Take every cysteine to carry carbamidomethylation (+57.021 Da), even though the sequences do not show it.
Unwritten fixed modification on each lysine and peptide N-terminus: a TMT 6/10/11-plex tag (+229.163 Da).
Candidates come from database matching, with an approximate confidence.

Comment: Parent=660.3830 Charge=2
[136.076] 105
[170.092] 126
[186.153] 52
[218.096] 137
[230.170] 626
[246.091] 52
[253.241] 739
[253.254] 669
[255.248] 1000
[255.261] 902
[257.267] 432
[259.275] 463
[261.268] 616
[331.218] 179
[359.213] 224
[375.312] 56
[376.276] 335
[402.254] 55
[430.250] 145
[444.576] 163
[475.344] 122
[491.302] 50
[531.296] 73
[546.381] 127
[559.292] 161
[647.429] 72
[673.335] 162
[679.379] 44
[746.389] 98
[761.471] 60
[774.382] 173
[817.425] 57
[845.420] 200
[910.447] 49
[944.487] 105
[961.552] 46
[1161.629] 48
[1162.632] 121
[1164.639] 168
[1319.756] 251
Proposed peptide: EAENTAVK
Estimated probability: 99%
Modifications: only the fixed ones; Molecular formula: C51[13C]8H100N12[15N]2O19; Calculated mass: 1318.7498 Da; Mass error: +1.2 ppm; Cleavages seen: 7 of 7; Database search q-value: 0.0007; Protein match: Hypoxia up-regulated protein 1 (MGAL_10B092176A, A0A8B6D4X4); Residues: 74-81; Measured neutral mass: 1318.751 Da; Residues whose order the peaks leave open: none
Peak identities: 230.170 (intact tag), 331.218 (a1), 359.213 (b1), 376.276 (y1), 402.254 (a2), 430.250 (b2), 475.344 (y2), 531.296 (a3), 546.381 (y3), 559.292 (b3), 647.429 (y4), 673.335 (b4), 746.389 (a5), 761.471 (y5), 774.382 (b5), 817.425 (a6), 845.420 (b6), 944.487 (b7), 961.552 (y7), 1319.756 (precursor)

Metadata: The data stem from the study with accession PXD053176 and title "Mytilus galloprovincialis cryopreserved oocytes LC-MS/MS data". Sample organism: Mytilus galloprovincialis. Recorded for this sample: material: oocytes; multiplexed conditions: seawater control, DMSO 1.5 M, ethylene glycol 1.5 M, each cryoprotectant with flash freezing or monitored slow freezing; fraction: 1. The digest was prepared with trypsin. Data were collected on LTQ Orbitrap Elite.